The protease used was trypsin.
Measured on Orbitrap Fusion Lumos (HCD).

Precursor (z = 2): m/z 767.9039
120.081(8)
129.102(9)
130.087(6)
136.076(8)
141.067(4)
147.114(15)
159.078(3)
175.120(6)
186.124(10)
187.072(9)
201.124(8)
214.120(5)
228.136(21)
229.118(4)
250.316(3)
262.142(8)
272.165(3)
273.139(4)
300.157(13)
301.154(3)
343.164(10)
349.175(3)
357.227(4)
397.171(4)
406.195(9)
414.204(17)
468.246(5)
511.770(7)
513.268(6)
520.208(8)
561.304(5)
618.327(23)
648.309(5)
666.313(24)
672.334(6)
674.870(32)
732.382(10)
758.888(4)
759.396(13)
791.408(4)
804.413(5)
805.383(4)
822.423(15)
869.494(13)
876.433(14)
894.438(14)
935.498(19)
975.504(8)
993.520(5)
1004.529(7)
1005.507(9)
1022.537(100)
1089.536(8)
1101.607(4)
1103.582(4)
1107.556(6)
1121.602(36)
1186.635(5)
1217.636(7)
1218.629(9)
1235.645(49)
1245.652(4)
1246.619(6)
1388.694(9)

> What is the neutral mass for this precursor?
1533.793 Da; that is (m/z − 1.00728) times 2.

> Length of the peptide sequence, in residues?
14 residues.

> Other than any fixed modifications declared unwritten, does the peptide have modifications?
No, none to report.

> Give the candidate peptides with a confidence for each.
1. ADINVSLRPYGSDK (secure)

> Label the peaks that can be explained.
129.102 [y1-H2O+], 130.087 [y1-NH3+], 136.076 [immonium Y], 147.114 [y1+], 159.078 [a2+], 186.124 [NV-CO internal], 187.072 [b2+], 201.124 [SL internal], 214.120 [NV internal], 228.136 [IN internal], 229.118 [DI internal], 262.142 [y2+], 272.165 [a3+], 300.157 [b3+], 301.154 [NVS internal], 343.164 [DIN internal], 349.175 [y3+], 357.227 [SLR internal], 397.171 [b4-NH3+], 406.195 [y4+], 414.204 [b4+], 468.246 [y8++], 511.770 [y9++], 513.268 [b5+], 520.208 [PYGSD internal], 561.304 [y10++], 618.327 [y11++], 648.309 [y6-H2O+], 666.313 [y6+], 674.870 [y12++], 732.382 [y13++], 758.888 [p-H2O++], 759.396 [p-NH3++], 804.413 [y7-H2O+], 805.383 [y7-NH3+], 822.423 [y7+], 869.494 [b8+], 935.498 [y8+], 1004.529 [y9-H2O+], 1005.507 [y9-NH3+], 1022.537 [y9+], 1103.582 [y10-H2O+], 1121.602 [y10+], 1186.635 [b11+], 1217.636 [y11-H2O+], 1218.629 [y11-NH3+], 1235.645 [y11+], 1388.694 [b13+]

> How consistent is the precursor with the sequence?
Error in ppm: +9.5 (calculated m/z 767.8966).

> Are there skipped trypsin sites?
No missed sites.